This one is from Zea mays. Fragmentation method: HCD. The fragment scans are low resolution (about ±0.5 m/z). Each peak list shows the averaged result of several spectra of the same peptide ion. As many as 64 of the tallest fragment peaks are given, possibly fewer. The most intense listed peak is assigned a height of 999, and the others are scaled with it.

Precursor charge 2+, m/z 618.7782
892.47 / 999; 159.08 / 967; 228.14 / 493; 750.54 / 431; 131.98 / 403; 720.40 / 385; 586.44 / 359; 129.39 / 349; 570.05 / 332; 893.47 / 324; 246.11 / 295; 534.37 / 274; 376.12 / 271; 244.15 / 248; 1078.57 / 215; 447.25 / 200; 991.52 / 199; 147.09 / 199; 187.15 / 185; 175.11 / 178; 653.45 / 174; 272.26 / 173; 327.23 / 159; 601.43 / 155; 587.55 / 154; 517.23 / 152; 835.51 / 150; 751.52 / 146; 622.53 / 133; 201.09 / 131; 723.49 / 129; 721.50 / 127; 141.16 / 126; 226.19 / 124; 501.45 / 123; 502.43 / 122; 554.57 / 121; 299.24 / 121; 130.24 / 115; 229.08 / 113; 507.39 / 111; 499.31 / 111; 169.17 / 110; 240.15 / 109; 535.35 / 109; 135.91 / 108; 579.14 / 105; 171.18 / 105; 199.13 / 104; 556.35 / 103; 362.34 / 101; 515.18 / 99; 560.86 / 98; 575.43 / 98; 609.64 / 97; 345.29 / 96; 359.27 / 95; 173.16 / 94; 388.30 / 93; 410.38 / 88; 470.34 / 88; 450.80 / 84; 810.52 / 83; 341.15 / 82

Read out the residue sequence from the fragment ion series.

The neutral mass calculated from the precursor m/z 618.7782 and charge 2+ is 1235.542 Da.

The y series goes from the C-terminus, and its starting value is water plus a proton (19.018):
y1 147.09: +128.07 = K/Q
y3 376.12: +229.03 = a gap that could be D + N, or K/Q + T
y4 447.25: +71.13 = A
y5 534.37: +87.12 = S
y6 720.40: +186.03 = W
y7 835.51: +115.11 = D
y8 892.47: +56.96 = G
y9 991.52: +99.05 = V
y10 1078.57: +87.05 = S
Subtracting the last y ion from MH+: 157.98 = a gap that could be A + S, or G + T

Reading from the N-terminal end, the b series starts at a proton (1.007):
b(n) 246.11: +245.10 = a gap that could be M + N
b(n) 345.29: +99.18 = V
b(n) 517.23: +171.94 = a gap that could be A + T, or D + G

Sequence with mass gaps: {157.98}SVGDWSA{229.03}(K/Q).

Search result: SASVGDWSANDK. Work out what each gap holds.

The gap of 157.98 is SA, calculated 158.069.
The gap of 229.03 is ND, calculated 229.070.
Total: 1235.542 Da calculated, 1235.542 Da from the precursor.

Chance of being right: 99%
Ion assignments:
- 147.09: y(1)
- 376.12: y(3)
- 447.25: y(4)
- 534.37: y(5)
- 720.40: y(6)
- 835.51: y(7)
- 892.47: y(8)
- 991.52: y(9)
- 1078.57: y(10)
- 575.43: y(11)²⁺
- 246.11: b(3)
- 345.29: b(4)
- 517.23: b(6)
- 244.15: y(2)-H2O
- 141.16: b(2)-H2O
- 228.14: b(3)-H2O
- 327.23: b(4)-H2O
- 499.31: b(6)-H2O
- 535.35: y(5) M+1
- 721.50: y(6) M+1
- 893.47: y(8) M+1